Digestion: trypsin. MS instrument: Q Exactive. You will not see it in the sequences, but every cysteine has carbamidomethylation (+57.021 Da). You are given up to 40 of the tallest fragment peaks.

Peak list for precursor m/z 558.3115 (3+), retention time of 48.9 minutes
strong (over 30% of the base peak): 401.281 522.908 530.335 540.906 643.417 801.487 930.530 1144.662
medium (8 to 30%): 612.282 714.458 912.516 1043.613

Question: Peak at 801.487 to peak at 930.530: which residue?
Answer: It works out to 129.043, which fits glutamate (E) (residue mass 129.043).

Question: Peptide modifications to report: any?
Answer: No reportable modification.

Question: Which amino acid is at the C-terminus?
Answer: R = arginine.

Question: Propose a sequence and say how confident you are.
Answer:
1) DVNSITLESALELLR (99%)

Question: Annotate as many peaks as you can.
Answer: 643.417 y5, 801.487 y7, 530.335 y4, 930.530 y8, 1144.662 y10, 1043.613 y9, 912.516 y8-H2O, 714.458 y6

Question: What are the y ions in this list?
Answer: y4, y5, y6, y7, y8, y9 and y10.

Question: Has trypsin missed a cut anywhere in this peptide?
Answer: Missed cleavages: none.